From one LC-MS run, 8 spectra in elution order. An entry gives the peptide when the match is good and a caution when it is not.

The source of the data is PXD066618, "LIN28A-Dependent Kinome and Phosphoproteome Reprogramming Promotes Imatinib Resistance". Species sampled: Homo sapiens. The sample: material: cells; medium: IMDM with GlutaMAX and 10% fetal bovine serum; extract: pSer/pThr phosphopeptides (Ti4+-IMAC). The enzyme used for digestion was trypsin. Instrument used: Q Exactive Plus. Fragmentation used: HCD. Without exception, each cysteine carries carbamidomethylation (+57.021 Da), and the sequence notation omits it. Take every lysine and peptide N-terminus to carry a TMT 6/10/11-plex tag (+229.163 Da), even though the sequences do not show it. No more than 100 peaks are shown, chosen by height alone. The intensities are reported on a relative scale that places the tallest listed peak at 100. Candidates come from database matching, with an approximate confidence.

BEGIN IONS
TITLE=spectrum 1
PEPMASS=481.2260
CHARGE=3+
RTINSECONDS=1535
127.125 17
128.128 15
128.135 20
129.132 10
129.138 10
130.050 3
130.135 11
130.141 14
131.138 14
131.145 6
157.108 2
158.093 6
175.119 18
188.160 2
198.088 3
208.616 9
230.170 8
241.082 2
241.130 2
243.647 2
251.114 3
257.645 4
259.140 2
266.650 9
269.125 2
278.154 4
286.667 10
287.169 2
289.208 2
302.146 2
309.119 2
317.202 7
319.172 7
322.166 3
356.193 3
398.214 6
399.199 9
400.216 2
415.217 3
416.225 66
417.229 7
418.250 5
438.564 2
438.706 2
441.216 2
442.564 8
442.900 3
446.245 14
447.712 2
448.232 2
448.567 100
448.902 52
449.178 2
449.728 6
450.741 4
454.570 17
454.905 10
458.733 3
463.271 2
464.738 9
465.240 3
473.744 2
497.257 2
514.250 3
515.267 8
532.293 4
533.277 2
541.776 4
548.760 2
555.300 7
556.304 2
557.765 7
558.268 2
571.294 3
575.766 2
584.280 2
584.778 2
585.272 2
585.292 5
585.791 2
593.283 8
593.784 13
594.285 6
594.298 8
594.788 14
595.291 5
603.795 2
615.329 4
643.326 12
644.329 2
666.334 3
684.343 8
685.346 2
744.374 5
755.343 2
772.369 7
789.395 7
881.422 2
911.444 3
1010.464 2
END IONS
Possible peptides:
1) SES[Phospho]QERPGSR (very high, 99%)
Peak labels:
  175.119 y1
  319.172 y3
  416.225 y4
  208.616 y4²⁺
  286.667 y5²⁺
  415.217 y7²⁺
  317.202 b1
  446.245 b2
  157.108 y1-H2O
  158.093 y1-NH3
  302.146 y3-NH3
  398.214 y4-H2O
  399.199 y4-NH3
  555.300 y5-NH3
  278.154 y5-NH3²⁺
  684.343 y6-NH3
  449.728 y8-H3PO4²⁺
  514.250 y9-H3PO4²⁺
  515.267 b3-H3PO4
  643.326 b4-H3PO4
  772.369 b5-H3PO4
  464.738 b6-H3PO4²⁺
  541.776 b8-H3PO4²⁺
  585.292 b9-H3PO4²⁺
  289.208 a1
  418.250 a2
  448.567 p-H3PO4³⁺
  230.170 cleaved tag
  127.125 tag reporter
  128.128 tag reporter
  128.135 tag reporter
  129.132 tag reporter
  129.138 tag reporter
  130.135 tag reporter
  130.141 tag reporter
  131.138 tag reporter
  131.145 tag reporter
  287.169 y5²⁺ 13C
  417.229 y4 13C
  448.902 p-H3PO4³⁺ 13C
  465.240 b6-H3PO4²⁺ 13C
  556.304 y5-NH3 13C
  585.791 b9-H3PO4²⁺ 13C
  644.329 b4-H3PO4 13C
  685.346 y6-NH3 13C

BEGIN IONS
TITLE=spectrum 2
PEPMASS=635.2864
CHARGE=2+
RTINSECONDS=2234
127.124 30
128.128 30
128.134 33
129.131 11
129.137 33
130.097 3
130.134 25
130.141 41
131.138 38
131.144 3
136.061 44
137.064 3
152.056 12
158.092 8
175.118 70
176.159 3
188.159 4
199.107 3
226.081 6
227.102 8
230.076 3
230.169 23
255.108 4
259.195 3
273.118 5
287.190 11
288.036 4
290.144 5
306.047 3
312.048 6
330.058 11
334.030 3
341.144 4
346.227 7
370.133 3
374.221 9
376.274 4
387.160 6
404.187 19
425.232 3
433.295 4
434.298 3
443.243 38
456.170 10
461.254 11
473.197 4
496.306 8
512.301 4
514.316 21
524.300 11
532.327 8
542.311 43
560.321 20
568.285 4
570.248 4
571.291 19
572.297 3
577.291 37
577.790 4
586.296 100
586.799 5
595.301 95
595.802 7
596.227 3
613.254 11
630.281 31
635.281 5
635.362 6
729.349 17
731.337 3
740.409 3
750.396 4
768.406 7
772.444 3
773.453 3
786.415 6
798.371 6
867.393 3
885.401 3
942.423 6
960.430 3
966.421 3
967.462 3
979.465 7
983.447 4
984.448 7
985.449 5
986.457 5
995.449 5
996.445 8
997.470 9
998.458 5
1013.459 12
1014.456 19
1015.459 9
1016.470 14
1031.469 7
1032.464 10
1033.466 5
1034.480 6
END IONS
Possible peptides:
1) GSS[Phospho]VPENDR (very high, 99%)
Peak labels:
  175.118 y1
  290.144 y2
  404.187 y3
  630.281 y5
  729.349 y6
  287.190 b1
  374.221 b2
  158.092 y1-NH3
  273.118 y2-NH3
  387.160 y3-NH3
  613.254 y5-NH3
  798.371 y7-H3PO4
  885.401 y8-H3PO4
  443.243 b3-H3PO4
  542.311 b4-H3PO4
  768.406 b6-H3PO4
  997.470 b8-H3PO4
  259.195 a1
  346.227 a2
  586.296 p-H3PO4²⁺
  635.281 p²⁺
  199.107 int(PE-CO)
  227.102 int(PE)
  230.076 int(ND)
  341.144 int(PEN)
  456.170 int(PEND)
  230.169 cleaved tag
  127.124 tag reporter
  128.128 tag reporter
  128.134 tag reporter
  129.131 tag reporter
  129.137 tag reporter
  130.134 tag reporter
  130.141 tag reporter
  131.138 tag reporter
  131.144 tag reporter
  586.799 p-H3PO4²⁺ 13C

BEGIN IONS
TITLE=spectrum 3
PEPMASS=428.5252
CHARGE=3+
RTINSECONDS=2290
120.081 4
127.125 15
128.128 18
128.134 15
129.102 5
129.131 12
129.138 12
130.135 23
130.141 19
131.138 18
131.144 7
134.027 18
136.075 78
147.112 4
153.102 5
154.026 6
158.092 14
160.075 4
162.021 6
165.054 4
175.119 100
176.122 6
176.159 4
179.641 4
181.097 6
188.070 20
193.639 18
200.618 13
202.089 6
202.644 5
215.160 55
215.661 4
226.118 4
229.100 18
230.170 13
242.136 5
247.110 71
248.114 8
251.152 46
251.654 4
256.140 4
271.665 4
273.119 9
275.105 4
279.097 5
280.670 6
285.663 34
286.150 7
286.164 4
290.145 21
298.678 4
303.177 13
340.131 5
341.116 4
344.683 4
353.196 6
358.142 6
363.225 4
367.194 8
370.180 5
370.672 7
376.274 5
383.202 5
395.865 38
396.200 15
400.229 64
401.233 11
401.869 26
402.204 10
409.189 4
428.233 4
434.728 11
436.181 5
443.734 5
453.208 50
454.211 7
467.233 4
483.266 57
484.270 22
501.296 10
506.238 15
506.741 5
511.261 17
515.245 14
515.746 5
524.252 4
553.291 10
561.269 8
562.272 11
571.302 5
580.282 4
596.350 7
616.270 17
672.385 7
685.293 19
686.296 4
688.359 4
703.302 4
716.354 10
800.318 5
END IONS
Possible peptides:
1) RDS[Phospho]YYDR (very high, 99%)
Peak labels:
  175.119 y1
  290.145 y2
  453.208 y3
  616.270 y4
  193.639 b1²⁺
  501.296 b2
  251.152 b2²⁺
  158.092 y1-NH3
  273.119 y2-NH3
  436.181 y3-NH3
  685.293 y5-H3PO4
  800.318 y6-H3PO4
  285.663 b3-H3PO4²⁺
  367.194 b4-H3PO4²⁺
  506.238 b6-H3PO4²⁺
  395.865 p-H3PO4³⁺
  279.097 int(YD)
  136.075 immonium Y
  230.170 cleaved tag
  127.125 tag reporter
  128.128 tag reporter
  128.134 tag reporter
  129.131 tag reporter
  129.138 tag reporter
  130.135 tag reporter
  130.141 tag reporter
  131.138 tag reporter
  131.144 tag reporter
  176.122 y1 13C
  251.654 b2²⁺ 13C
  286.164 b3-H3PO4²⁺ 13C
  396.200 p-H3PO4³⁺ 13C
  454.211 y3 13C
  506.741 b6-H3PO4²⁺ 13C
  686.296 y5-H3PO4 13C

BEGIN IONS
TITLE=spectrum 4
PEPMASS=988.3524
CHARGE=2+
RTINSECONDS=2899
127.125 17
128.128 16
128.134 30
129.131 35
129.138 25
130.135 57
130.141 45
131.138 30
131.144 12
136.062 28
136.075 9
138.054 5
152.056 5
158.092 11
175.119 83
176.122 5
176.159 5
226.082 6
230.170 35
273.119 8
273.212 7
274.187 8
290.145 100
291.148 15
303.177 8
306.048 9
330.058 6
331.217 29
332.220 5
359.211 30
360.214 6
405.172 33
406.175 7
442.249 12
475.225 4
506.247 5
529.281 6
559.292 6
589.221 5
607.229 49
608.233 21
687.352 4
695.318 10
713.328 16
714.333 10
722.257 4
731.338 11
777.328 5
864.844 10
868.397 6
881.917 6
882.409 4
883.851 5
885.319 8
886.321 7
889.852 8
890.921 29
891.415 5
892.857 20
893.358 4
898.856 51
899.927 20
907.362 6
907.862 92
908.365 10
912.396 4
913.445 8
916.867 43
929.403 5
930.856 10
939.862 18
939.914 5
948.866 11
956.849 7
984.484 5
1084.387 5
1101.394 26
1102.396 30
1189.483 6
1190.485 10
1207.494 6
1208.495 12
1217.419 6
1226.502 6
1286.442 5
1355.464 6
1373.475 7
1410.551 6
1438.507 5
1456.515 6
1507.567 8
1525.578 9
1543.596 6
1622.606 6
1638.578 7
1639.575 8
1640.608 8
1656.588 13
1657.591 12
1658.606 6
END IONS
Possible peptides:
1) EM[Oxidation]S[Phospho]SDSEYDSDDDR (low, 50%)
2) EM[Oxidation]SS[Phospho]DSEYDSDDDR (low, 50%)
Same sequence; the site is what is uncertain.
Peak labels, assuming the first:
  175.119 y1
  290.145 y2
  405.172 y3
  607.229 y5
  722.257 y6
  885.319 y7
  1101.394 y9
  359.211 b1
  506.247 b2
  158.092 y1-NH3
  273.119 y2-NH3
  589.221 y5-H2O
  442.249 b2-CH4SO
  777.328 b5-H3PO4
  331.217 a1
  136.075 immonium Y
  230.170 cleaved tag
  127.125 tag reporter
  128.128 tag reporter
  128.134 tag reporter
  129.131 tag reporter
  129.138 tag reporter
  130.135 tag reporter
  130.141 tag reporter
  131.138 tag reporter
  131.144 tag reporter
  176.122 y1 13C
  291.148 y2 13C
  332.220 a1 13C
  360.214 b1 13C
  406.175 y3 13C
  608.233 y5 13C
  886.321 y7 13C
  1102.396 y9 13C

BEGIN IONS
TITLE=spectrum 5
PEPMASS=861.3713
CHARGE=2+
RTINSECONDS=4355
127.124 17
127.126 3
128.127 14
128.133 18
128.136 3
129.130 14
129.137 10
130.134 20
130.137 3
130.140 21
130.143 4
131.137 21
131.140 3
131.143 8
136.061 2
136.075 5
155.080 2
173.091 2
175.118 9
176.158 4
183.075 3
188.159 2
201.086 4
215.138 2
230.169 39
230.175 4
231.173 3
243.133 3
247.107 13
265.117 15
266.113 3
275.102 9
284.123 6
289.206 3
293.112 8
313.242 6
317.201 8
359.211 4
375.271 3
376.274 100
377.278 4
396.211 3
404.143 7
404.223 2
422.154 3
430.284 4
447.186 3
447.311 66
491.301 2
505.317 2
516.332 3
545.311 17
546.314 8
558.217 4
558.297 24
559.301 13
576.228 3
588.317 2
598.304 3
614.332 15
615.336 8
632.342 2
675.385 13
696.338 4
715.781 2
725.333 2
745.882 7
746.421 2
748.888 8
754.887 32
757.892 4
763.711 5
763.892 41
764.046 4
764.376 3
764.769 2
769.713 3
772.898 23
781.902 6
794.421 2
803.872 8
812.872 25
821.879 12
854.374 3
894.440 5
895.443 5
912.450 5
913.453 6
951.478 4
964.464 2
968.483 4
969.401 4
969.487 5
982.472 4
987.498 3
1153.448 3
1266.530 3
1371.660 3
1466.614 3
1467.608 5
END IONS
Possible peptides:
1) SLDS[Phospho]PTSS[Phospho]PGAGTR (moderate, 70%)
2) SLDS[Phospho]PTS[Phospho]SPGAGTR (very low, 15%)
Same sequence; the site is what is uncertain.
Peak labels, assuming the first:
  175.118 y1
  404.223 y4
  558.297 y6
  317.201 b1
  430.284 b2
  545.311 b3
  912.450 y10-H3PO4
  614.332 b4-H3PO4
  289.206 a1
  230.169 cleaved tag
  127.124 tag reporter
  127.126 tag reporter
  128.127 tag reporter
  128.133 tag reporter
  128.136 tag reporter
  129.130 tag reporter
  129.137 tag reporter
  130.134 tag reporter
  130.137 tag reporter
  130.140 tag reporter
  130.143 tag reporter
  131.137 tag reporter
  131.140 tag reporter
  131.143 tag reporter
  231.173 cleaved tag 13C
  546.314 b3 13C
  559.301 y6 13C
  615.336 b4-H3PO4 13C

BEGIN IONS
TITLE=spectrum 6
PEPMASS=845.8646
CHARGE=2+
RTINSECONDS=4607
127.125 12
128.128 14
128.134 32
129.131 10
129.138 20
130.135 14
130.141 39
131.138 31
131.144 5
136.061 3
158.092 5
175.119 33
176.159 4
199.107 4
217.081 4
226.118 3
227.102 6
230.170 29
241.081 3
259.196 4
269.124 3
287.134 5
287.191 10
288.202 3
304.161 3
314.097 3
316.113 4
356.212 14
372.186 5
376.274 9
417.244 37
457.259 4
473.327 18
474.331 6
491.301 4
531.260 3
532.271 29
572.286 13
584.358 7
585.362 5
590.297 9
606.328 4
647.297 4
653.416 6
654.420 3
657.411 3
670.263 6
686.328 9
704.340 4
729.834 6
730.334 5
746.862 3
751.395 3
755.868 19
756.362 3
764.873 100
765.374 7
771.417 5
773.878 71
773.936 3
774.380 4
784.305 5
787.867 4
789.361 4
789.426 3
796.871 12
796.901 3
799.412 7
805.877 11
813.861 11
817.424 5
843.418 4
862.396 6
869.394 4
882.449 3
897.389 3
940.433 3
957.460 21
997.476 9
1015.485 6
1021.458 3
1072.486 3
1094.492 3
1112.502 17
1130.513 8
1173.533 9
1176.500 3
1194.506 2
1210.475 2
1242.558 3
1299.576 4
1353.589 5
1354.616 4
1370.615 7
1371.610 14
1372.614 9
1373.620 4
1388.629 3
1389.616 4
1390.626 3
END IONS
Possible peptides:
1) GST[Phospho]DNLM[Oxidation]DDIER (moderate, 65%)
2) GS[Phospho]TDNLM[Oxidation]DDIER (very low, 35%)
Same sequence; the site is what is uncertain.
Peak labels, assuming the first:
  175.119 y1
  304.161 y2
  417.244 y3
  532.271 y4
  647.297 y5
  1021.458 y8
  287.191 b1
  670.263 b4
  784.305 b5
  897.389 b6
  158.092 y1-NH3
  287.134 y2-NH3
  730.334 y6-CH4SO
  843.418 y7-CH4SO
  957.460 y8-CH4SO
  1072.486 y9-CH4SO
  356.212 b2-H2O
  457.259 b3-H3PO4
  572.286 b4-H3PO4
  686.328 b5-H3PO4
  799.412 b6-H3PO4
  1176.500 b9-H3PO4
  1210.475 b9-CH4SO
  259.196 a1
  869.394 a6
  796.871 p-H3PO4²⁺
  813.861 p-CH4SO²⁺
  230.170 cleaved tag
  127.125 tag reporter
  128.128 tag reporter
  128.134 tag reporter
  129.131 tag reporter
  129.138 tag reporter
  130.135 tag reporter
  130.141 tag reporter
  131.138 tag reporter
  131.144 tag reporter

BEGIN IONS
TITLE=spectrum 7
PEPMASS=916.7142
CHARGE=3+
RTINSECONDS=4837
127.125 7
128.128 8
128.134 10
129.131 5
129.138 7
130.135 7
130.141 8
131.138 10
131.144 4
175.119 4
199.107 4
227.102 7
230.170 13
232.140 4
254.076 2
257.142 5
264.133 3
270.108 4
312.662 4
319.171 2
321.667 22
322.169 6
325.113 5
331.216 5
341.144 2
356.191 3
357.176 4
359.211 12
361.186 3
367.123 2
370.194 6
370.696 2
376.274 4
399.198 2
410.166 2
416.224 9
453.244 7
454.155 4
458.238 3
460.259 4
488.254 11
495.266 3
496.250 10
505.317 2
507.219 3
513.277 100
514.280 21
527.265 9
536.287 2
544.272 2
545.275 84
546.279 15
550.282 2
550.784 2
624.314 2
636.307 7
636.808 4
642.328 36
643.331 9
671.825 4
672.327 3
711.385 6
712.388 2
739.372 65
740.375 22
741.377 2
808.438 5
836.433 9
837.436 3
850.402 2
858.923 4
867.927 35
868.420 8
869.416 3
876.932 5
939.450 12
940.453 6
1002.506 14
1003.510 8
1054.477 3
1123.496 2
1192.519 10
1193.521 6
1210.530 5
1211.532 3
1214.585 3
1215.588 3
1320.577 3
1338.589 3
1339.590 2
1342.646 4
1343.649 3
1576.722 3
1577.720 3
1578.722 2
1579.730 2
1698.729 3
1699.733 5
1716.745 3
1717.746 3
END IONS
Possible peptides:
1) EEGPPPPS[Phospho]PDGASS[Phospho]DAEPEPPSGR (moderate, 80%)
2) EEGPPPPS[Phospho]PDGAS[Phospho]SDAEPEPPSGR (very low, 15%)
Same sequence; the site is what is uncertain.
Peak labels, assuming the first:
  175.119 y1
  232.140 y2
  319.171 y3
  416.224 y4
  513.277 y5
  257.142 y5²⁺
  370.194 y7²⁺
  939.450 y9
  1054.477 y10
  359.211 b1
  488.254 b2
  545.275 b3
  642.328 b4
  836.433 b6
  399.198 y4-NH3
  495.266 y5-H2O
  496.250 y5-NH3
  361.186 y7-H2O²⁺
  850.402 y8-H2O
  1123.496 y11-H3PO4
  1210.530 y12-H3PO4
  1338.589 y14-H3PO4
  527.265 b3-H2O
  624.314 b4-H2O
  1002.506 b8-H3PO4
  1214.585 b10-H3PO4
  1342.646 b12-H3PO4
  331.216 a1
  460.259 a2
  808.438 a6
  199.107 int(EP-CO)
  227.102 int(EP)
  270.108 int(PDG)
  341.144 int(PDGA)
  230.170 cleaved tag
  127.125 tag reporter
  128.128 tag reporter
  128.134 tag reporter
  129.131 tag reporter
  129.138 tag reporter
  130.135 tag reporter
  130.141 tag reporter
  131.138 tag reporter
  131.144 tag reporter
  370.696 y7²⁺ 13C
  514.280 y5 13C
  546.279 b3 13C
  643.331 b4 13C
  837.436 b6 13C
  940.453 y9 13C
  1003.510 b8-H3PO4 13C
  1211.532 y12-H3PO4 13C
  1215.588 b10-H3PO4 13C
  1339.590 y14-H3PO4 13C
  1343.649 b12-H3PO4 13C

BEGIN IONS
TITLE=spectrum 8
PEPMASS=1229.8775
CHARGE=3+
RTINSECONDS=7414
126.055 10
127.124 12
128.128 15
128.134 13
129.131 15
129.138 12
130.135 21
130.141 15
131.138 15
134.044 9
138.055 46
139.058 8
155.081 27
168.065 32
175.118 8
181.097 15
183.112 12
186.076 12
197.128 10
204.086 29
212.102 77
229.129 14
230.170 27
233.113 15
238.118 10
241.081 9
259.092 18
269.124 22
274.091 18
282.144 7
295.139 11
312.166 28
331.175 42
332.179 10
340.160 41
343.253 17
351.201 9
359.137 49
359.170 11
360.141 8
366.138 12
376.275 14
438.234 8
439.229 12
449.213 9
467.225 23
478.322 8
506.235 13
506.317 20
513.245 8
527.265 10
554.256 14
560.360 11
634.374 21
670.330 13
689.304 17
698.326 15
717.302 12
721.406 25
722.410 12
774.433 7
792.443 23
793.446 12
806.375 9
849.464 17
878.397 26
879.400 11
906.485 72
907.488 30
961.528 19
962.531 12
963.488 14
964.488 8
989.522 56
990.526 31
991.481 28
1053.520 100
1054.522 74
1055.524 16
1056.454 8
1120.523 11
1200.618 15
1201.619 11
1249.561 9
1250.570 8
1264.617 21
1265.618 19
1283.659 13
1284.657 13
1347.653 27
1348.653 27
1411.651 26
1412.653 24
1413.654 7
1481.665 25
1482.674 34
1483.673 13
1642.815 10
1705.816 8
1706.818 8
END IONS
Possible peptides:
1) LYQSAGGM[Oxidation]PGGM[Oxidation]PGGFPGGGAPPSGGASS[Phospho]GPTIEEVD (very low, 30%)
2) LYQSAGGM[Oxidation]PGGM[Oxidation]PGGFPGGGAPPS[Phospho]GGASSGPTIEEVD (very low, 25%)
3) LYQSAGGM[Oxidation]PGGM[Oxidation]PGGFPGGGAPPSGGAS[Phospho]SGPTIEEVD (very low, 25%)
4) LYQSAGGM[Oxidation]PGGM[Oxidation]PGGFPGGGAPPSGGASSGPT[Phospho]IEEVD (very low, 15%)
Same sequence; the site is what is uncertain.
Peak labels, assuming the first:
  134.044 y1
  233.113 y2
  343.253 b1
  506.317 b2
  634.374 b3
  721.406 b4
  792.443 b5
  849.464 b6
  906.485 b7
  1053.520 b8
  1264.617 b11
  1411.651 b12
  1481.665 y16-H3PO4
  774.433 b5-H2O
  989.522 b8-CH4SO
  1200.618 b11-CH4SO
  1347.653 b12-CH4SO
  1705.816 b16-CH4SO
  478.322 a2
  212.102 int(PGG)
  269.124 int(PGGG)
  282.144 int(PPS)
  340.160 int(PGGGA)
  359.137 int(GGM[Oxidation]P)
  359.170 int(PGGF)
  467.225 int(PPSGGA)
  513.245 int(PGGFPG)
  230.170 cleaved tag
  127.124 tag reporter
  128.128 tag reporter
  128.134 tag reporter
  129.131 tag reporter
  129.138 tag reporter
  130.135 tag reporter
  130.141 tag reporter
  131.138 tag reporter
  360.141 int(GGM[Oxidation]P) 13C
  722.410 b4 13C
  793.446 b5 13C
  907.488 b7 13C
  990.526 b8-CH4SO 13C
  1054.522 b8 13C
  1055.524 b8 13C2
  1201.619 b11-CH4SO 13C
  1265.618 b11 13C
  1348.653 b12-CH4SO 13C
  1412.653 b12 13C
  1413.654 b12 13C2
  1482.674 y16-H3PO4 13C
  1483.673 y16-H3PO4 13C2
  1706.818 b16-CH4SO 13C